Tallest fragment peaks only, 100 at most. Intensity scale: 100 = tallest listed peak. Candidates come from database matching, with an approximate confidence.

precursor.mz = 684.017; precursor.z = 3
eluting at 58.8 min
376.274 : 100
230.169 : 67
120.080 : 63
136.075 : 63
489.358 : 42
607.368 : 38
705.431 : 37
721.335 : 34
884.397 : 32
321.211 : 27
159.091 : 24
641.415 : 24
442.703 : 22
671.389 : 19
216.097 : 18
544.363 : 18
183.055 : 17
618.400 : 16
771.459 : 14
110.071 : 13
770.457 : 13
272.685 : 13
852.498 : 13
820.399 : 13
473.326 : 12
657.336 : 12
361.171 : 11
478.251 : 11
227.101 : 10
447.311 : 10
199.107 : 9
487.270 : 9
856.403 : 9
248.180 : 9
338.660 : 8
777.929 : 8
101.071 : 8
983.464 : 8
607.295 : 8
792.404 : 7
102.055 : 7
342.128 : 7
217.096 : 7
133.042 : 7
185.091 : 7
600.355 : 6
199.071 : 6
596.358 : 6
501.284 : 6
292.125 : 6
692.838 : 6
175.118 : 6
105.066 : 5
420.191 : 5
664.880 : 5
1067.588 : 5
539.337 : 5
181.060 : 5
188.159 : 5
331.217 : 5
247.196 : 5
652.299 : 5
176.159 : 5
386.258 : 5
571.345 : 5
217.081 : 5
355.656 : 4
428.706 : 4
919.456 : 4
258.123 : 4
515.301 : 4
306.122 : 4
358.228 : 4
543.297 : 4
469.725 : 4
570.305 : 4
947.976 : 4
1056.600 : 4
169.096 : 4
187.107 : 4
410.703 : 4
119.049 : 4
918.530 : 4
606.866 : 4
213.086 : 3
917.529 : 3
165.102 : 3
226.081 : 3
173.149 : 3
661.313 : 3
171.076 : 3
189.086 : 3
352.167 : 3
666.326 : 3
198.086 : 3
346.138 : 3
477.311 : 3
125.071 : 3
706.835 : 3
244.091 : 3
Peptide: (+229.16)-TM(+15.99)ENYVSQFSEIK(+229.16)
Chance of being right: 90%
Modifications: a TMT 6/10/11-plex tag on the N-terminus, oxidation on M2 and a TMT 6/10/11-plex tag on K13; Chemical formula: C85[13C]8H146N18[15N]2O29S; Theoretical neutral mass: 2049.0494 Da; Organism: Mus musculus
Matched peaks:
- 376.274: y1
- 230.169: whole tag
- 120.080: imm(F)
- 136.075: imm(Y)
- 489.358: y2
- 705.431: y4
- 721.335: b4
- 884.397: b5
- 618.400: y3
- 852.498: y5
- 820.399: b5-CH4SO
- 657.336: b4-CH4SO
- 478.251: b2
- 856.403: a5
- 101.071: imm(Q)
- 983.464: b6
- 607.295: b3
- 102.055: imm(E)
- 1067.588: y7
- 331.217: b1
- 543.297: b3-CH4SO

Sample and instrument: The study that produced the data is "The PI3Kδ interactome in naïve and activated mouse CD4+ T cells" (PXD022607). Taxon: Mus musculus. Affinity purification of biotin-tagged PI3K p110δ from primary mouse CD4+ T cells, compared with control purifications from BirA-only mice, identifies the p110δ interactome. Purifications from unstimulated and TCR-stimulated cells were compared, and the interactome of naïve CD4+ T cells was compared with that of IL-2-expanded T cell blasts. Three independent experiments were TMT10plex-labelled and pooled. Sample details: material: CD4+ T cell blasts; extract: streptavidin affinity purification; mixed: p110δ-AviTag vs control pull-down, unstimulated vs TCR-stimulated. Digestion was done with trypsin. Data were collected with HCD fragmentation on Q Exactive Plus.